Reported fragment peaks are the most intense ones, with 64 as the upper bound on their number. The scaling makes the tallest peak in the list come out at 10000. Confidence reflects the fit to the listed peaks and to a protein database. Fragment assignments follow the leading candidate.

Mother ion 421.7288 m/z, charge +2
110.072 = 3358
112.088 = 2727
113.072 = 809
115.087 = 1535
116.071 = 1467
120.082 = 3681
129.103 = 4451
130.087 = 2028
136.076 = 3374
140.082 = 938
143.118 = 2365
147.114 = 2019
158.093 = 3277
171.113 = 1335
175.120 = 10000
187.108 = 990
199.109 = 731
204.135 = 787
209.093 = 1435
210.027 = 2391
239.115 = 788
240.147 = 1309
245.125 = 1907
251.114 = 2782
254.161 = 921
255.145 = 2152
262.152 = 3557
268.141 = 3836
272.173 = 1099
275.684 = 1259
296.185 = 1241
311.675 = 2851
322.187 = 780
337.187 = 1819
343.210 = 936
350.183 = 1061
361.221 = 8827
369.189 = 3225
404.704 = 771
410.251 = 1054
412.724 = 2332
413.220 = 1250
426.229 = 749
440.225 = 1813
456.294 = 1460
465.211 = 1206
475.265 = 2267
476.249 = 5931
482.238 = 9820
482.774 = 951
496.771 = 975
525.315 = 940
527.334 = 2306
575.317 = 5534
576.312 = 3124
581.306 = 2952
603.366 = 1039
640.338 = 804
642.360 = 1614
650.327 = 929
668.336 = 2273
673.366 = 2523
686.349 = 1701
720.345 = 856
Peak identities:
175.12 → y(1) +R
262.15 → y(2) +S
361.22 → y(3) +V
476.25 → y(4) +D
575.32 → y(5) +V
268.14 → b(2) +[Gln->pyro-Glu]-QR
482.24 → b(4) +VD
581.31 → b(5) +V
668.34 → b(6) +S
158.09 → y(1)-NH3
245.13 → y(2)-NH3
343.21 → y(3)-H2O
251.11 → b(2)-NH3
350.18 → b(3)-NH3
465.21 → b(4)-NH3
650.33 → b(6)-H2O
240.15 → a(2)
412.72 → precursor-H2O²⁺
413.22 → precursor-NH3²⁺
187.11 → VS internal
112.09 → R-NH3 immonium
Ranking: {"[Gln->pyro-Glu]-QRVDVSR": 0.99}
Formula: C34H59N13O12 | Theoretical neutral mass: 841.4406 Da | Precursor error: +2.9 ppm | Bond coverage: 5 of 6 | Neutral mass: 841.443 Da | Stretches of unproven order: Q1-R2

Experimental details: The study covers Mus musculus and Rattus norvegicus. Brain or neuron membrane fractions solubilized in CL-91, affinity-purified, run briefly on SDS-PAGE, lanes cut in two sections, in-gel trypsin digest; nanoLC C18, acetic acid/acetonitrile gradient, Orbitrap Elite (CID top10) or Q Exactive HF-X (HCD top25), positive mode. Enzyme: trypsin. These are HCD spectra.